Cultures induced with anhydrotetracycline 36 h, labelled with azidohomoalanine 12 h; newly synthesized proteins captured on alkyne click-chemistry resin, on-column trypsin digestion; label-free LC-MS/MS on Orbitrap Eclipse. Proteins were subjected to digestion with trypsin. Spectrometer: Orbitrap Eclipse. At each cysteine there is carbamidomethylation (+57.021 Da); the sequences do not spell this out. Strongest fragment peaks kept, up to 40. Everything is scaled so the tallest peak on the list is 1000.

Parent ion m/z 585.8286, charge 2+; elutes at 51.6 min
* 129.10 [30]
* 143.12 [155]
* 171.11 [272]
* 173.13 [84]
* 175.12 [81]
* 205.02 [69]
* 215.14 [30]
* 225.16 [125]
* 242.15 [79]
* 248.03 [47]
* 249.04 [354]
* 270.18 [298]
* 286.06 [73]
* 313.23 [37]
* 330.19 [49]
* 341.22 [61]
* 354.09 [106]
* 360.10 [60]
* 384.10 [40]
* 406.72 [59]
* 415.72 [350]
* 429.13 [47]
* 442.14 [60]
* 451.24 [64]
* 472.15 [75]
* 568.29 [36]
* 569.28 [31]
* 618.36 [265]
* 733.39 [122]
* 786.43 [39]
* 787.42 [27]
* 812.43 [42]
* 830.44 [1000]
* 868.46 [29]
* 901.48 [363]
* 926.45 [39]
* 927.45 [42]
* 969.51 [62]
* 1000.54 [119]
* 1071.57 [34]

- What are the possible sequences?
  VAVAPDGTATLR
Confidence in the match: near certain

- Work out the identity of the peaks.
    830.44 y8
  901.48 y9
  415.72 y8 2+
  270.18 b3
  171.11 b2
  618.36 y6
  143.12 a2
  733.39 y7
  1000.54 y10
  175.12 y1
  242.15 int(AVA)
  451.24 y9 2+
  341.22 b4
  406.72 y8-H2O 2+
  812.43 y8-H2O
  313.23 a4
  215.14 int(TL)

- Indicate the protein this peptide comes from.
  Conserved protein (Rv1867, P95148), residues 483 to 494.

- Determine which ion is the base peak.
  The signal at m/z 830.44 is annotated y8: the last 8 residues (PDGTATLR), charge 1+.

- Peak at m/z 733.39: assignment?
  The ion observed at m/z 733.39 is y7. It represents the last 7 residues (DGTATLR), charge 1+.